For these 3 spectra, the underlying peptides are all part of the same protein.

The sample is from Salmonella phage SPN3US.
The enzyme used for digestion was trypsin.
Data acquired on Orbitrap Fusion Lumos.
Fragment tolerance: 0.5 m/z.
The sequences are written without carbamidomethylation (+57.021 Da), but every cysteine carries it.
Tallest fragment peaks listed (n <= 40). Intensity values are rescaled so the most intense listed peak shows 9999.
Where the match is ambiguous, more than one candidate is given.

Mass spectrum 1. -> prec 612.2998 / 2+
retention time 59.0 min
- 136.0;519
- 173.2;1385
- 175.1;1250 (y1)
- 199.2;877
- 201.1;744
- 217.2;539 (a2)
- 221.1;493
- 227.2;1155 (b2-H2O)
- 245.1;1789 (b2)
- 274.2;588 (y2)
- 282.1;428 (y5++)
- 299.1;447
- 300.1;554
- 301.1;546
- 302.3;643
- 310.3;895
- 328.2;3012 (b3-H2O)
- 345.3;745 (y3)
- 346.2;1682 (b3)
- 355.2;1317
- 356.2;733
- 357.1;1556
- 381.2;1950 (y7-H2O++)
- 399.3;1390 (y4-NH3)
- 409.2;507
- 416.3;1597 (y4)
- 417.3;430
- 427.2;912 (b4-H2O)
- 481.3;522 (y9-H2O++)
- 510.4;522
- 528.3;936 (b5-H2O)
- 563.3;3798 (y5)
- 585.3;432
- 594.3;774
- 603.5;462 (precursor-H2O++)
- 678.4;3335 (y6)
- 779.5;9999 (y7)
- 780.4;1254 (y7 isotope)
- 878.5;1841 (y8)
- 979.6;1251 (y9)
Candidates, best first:
  EDTVTDFAAVR, confident, 99%

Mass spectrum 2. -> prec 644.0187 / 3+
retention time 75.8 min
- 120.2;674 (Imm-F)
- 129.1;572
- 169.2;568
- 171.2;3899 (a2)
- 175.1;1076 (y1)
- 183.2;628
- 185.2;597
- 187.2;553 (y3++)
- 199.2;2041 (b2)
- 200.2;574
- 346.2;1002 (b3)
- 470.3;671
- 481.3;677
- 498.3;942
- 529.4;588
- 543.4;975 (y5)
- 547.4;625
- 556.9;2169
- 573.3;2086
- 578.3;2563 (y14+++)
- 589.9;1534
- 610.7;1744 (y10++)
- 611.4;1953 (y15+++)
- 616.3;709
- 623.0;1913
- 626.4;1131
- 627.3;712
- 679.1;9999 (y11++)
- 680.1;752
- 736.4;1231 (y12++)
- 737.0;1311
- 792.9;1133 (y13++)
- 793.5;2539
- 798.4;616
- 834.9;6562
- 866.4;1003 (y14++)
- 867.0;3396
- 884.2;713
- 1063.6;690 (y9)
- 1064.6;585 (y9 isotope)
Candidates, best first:
  VVM[+15.9949]LDHRPFFEGLVVR, confident, 99%

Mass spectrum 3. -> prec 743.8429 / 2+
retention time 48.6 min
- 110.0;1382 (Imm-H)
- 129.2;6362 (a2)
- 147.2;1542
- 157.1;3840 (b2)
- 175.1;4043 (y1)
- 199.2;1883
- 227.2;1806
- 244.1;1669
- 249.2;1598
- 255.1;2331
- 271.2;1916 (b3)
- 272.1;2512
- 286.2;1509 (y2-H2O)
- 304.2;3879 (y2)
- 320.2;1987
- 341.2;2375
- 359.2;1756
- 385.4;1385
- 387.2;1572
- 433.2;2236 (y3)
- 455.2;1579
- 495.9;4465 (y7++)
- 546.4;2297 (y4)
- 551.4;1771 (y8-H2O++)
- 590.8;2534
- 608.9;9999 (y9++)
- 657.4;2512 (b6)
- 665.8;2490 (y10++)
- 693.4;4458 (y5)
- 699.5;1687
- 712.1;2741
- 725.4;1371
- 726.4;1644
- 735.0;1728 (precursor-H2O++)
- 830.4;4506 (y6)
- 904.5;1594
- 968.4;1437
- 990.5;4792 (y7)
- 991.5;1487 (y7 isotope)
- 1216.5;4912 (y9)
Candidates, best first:
  GVNPECHFIEER, confident, 99%

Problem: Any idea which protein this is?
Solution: Uncharacterized protein (SPN3US_0169, G5DER2).

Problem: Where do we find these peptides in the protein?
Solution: GVNPECHFIEER (10-21), VVMLDHRPFFEGLVVR (32-47), EDTVTDFAAVR (555-565).

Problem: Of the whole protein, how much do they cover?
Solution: The protein has 1376 residues and they cover 39 of them (3%).